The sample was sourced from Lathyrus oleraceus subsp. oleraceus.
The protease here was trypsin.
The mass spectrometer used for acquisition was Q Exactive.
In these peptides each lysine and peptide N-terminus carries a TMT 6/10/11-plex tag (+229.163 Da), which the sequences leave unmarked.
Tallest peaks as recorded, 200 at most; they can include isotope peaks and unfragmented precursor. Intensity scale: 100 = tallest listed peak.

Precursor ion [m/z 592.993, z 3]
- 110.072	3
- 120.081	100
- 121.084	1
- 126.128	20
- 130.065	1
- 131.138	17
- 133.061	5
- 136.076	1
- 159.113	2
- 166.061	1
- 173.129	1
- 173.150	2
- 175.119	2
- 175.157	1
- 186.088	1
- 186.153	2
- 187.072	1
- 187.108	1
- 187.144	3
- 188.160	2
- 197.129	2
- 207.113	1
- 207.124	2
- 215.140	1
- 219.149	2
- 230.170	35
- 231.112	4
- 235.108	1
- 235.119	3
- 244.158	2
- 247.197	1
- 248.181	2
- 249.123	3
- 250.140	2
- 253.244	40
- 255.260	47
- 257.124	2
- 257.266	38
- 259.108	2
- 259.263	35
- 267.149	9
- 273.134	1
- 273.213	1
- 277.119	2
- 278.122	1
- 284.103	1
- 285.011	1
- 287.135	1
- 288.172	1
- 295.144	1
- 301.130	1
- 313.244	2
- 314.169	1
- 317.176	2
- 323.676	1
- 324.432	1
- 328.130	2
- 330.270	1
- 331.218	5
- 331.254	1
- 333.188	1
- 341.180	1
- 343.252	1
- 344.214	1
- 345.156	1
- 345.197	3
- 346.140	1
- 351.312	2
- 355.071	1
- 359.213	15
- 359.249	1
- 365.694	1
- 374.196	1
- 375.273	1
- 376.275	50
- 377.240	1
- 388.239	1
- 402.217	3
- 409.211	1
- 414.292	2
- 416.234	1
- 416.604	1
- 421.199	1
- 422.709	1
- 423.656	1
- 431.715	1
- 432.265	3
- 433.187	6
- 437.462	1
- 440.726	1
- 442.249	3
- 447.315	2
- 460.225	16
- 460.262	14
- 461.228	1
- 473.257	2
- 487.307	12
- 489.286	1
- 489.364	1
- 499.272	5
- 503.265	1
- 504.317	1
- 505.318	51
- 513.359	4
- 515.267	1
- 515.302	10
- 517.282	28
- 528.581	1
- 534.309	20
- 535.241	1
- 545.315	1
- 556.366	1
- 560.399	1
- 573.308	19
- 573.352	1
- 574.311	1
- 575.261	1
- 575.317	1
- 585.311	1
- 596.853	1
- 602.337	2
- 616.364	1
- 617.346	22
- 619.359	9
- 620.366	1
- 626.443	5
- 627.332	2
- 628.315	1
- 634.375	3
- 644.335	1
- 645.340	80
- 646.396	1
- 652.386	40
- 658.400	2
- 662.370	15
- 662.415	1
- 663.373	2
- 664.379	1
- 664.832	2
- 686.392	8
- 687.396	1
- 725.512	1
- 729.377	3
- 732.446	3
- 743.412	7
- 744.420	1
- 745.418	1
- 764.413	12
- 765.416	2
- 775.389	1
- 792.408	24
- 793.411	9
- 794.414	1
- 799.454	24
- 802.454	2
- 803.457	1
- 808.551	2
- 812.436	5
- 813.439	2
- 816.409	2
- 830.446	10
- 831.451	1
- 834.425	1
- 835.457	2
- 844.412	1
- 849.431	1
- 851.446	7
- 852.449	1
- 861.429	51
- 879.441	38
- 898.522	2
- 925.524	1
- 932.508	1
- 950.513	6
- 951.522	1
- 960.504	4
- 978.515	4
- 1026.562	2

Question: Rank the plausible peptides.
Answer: ETGQFSVFFEK
ID confidence: very high, 99%

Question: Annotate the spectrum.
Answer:
376.275 y(1)
505.318 y(2)
652.386 y(3)
799.454 y(4)
898.522 y(5)
359.213 b(1)
460.262 b(2)
517.282 b(3)
645.340 b(4)
792.408 b(5)
879.441 b(6)
978.515 b(7)
359.249 y(1)-NH3
487.307 y(2)-H2O
244.158 y(2)-H2O^2
634.375 y(3)-H2O
442.249 b(2)-H2O
499.272 b(3)-H2O
627.332 b(4)-H2O
628.315 b(4)-NH3
775.389 b(5)-NH3
861.429 b(6)-H2O
960.504 b(7)-H2O
331.218 a(1)
432.265 a(2)
489.286 a(3)
617.346 a(4)
764.413 a(5)
851.446 a(6)
950.513 a(7)
159.113 int(SV-CO)
186.088 int(GQ)
187.108 int(SV)
207.113 int(FS-CO)
235.108 int(FS)
249.123 int(FE-CO)
259.108 int(FE-H2O)
267.149 int(FF-CO)
277.119 int(FE)
287.135 int(TGQ)
295.144 int(FF)
120.081 immonium F
230.170 tag ion
126.128 tag reporter
131.138 tag reporter
121.084 immonium F 13C
278.122 int(FE) 13C
765.416 a(5) 13C
793.411 b(5) 13C
794.414 b(5) 13C2
852.449 a(6) 13C
951.522 a(7) 13C

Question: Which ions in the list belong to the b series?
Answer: b1, b2, b3, b4, b5, b6 and b7.

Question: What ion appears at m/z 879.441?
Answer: At m/z 879.441: b(6), corresponding to the first 6 residues (ETGQFS), charge 1+.

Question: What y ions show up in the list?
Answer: y1, y2, y3, y4 and y5.